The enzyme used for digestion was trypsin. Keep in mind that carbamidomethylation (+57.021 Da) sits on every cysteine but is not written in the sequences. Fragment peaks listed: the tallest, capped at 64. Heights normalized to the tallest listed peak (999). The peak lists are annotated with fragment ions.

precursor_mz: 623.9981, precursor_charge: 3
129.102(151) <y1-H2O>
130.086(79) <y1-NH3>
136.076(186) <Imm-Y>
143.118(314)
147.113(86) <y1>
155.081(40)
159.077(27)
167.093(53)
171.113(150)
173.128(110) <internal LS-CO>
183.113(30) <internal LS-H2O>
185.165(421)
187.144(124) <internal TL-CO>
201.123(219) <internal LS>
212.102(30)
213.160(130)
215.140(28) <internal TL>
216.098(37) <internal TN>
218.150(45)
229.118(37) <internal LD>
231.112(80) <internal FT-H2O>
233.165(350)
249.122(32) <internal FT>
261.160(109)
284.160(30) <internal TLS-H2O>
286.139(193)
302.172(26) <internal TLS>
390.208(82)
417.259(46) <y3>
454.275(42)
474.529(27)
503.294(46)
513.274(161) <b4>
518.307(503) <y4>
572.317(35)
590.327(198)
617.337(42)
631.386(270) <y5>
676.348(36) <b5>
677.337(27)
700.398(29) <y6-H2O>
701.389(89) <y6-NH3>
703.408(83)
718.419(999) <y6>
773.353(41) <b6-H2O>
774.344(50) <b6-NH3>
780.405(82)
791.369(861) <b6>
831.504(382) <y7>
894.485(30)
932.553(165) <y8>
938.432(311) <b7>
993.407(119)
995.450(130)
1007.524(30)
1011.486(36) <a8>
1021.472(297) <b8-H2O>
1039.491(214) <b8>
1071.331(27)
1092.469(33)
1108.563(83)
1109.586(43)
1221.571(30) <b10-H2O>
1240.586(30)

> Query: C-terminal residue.
K, lysine.

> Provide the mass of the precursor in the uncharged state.
1868.972 Da. Working: subtract the proton mass 1.00728 from the m/z, then multiply by 3.

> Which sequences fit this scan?
QRLDYDFTLSLTNRK (0.99)

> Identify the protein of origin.
Penicillin-binding protein activator LpoB (lpoB, A0AB37UYN0, Helicobacter pylori), residues 174 to 188 (shared; other genes: 4).

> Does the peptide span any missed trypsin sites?
The enzyme failed to cut after R2 and R14, giving a count of 2.